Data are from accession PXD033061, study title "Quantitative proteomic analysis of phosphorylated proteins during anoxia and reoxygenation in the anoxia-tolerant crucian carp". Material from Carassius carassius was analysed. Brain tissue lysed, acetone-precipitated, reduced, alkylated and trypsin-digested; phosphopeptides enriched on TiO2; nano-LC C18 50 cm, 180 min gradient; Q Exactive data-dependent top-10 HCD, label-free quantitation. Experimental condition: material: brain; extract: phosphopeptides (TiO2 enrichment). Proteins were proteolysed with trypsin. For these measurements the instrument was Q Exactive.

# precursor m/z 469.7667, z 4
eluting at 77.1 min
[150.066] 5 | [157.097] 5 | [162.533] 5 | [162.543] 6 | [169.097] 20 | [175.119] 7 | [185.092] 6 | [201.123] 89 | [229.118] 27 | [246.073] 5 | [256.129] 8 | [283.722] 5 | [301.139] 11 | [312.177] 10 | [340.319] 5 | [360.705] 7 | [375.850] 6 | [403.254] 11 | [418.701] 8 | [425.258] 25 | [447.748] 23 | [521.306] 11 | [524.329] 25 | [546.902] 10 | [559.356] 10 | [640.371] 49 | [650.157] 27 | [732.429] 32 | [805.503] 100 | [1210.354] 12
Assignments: SP-CO internal (157.10) | PA internal (169.10) | y1 (175.12) | SP internal (185.09) | a2 (201.12) | b2 (229.12) | SPA internal (256.13) | y2 (312.18) | y7++ (403.25) | y3 (425.26) | y4 (524.33) | y11++ (640.37) | y13++ (732.43) | y7 (805.50)
Putative peptide: DLSPAIC(cam)SVKPAIVIHR (99%)
Formula: C83H142N24O23S | Mass error: -1.2 ppm | Bonds covered: 8 of 16 | Protein match: non-specific serine/threonine protein kinase (mast2, A0A6P6KAQ4) | Position in protein: 1088-1104 | Neutral mass: 1875.038 Da | Order taken from the database: D1-L2, S3-P4, A5-I6, C7-K10, P11-I13